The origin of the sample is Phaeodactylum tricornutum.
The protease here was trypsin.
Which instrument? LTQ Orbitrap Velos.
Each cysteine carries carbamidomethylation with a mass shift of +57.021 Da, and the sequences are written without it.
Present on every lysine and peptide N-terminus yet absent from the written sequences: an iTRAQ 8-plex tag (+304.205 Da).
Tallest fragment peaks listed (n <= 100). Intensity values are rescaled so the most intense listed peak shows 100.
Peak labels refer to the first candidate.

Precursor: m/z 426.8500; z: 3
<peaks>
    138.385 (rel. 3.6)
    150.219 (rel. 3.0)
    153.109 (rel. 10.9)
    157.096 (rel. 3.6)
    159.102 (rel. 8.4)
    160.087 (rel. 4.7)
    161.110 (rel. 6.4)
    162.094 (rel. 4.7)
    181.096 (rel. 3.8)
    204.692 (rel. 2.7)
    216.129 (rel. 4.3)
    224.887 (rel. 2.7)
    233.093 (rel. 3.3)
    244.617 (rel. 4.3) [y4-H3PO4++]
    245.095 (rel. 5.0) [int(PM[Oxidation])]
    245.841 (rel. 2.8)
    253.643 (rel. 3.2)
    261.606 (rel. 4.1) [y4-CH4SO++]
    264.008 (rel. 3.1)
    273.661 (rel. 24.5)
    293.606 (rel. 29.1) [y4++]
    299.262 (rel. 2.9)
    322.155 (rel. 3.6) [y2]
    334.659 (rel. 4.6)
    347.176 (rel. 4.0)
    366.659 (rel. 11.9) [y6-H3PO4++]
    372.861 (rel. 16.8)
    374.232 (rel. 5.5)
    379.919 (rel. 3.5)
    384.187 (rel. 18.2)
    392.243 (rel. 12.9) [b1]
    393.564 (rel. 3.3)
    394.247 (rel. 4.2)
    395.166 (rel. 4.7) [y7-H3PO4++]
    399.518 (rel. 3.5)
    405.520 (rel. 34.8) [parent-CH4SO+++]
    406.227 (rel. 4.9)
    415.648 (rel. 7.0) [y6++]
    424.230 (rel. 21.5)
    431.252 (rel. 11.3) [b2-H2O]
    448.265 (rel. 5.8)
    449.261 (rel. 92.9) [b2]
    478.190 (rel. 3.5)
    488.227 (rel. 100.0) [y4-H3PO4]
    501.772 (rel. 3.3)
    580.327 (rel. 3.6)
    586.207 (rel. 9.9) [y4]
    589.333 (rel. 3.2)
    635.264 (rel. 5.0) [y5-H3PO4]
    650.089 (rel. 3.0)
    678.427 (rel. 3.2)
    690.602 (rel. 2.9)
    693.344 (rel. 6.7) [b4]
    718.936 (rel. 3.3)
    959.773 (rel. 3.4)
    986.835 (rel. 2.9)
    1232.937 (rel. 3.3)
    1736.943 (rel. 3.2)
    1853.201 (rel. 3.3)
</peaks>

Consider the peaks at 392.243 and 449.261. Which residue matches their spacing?
Observed difference: 57.018. Matching residue: glycine (G). Residue mass: 57.021.

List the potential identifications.
SGPM[Oxidation]PS[Phospho]M[Oxidation]R
Confidence in the match: 0.90